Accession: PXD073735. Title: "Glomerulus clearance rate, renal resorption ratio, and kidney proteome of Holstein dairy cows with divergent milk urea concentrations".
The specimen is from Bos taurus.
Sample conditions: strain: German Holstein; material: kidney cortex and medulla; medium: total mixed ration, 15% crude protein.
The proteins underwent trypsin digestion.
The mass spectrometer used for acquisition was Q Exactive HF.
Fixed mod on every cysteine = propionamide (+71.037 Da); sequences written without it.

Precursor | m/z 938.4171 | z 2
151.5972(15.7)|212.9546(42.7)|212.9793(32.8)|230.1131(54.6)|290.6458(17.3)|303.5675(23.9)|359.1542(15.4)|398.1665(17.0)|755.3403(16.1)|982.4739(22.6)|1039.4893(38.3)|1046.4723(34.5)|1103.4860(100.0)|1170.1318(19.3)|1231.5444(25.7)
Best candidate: TQESAQQGPQNQEM[Oxidation]QR (confidence 90%)
Modifications: oxidation on M14; Molecular formula: C72H118N26O31S; Monoisotopic mass: 1874.8177 Da; Mass error: +1.0 ppm; Share of listed intensity explained: 56%; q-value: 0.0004; Protein's organism: Bos taurus; Measured neutral mass: 1874.820 Da
Fragment matches:
mz,ion
230.11,b2
359.15,b3
1039.49,y9-CH4SO
1046.47,y8
1103.49,y9
1231.54,y10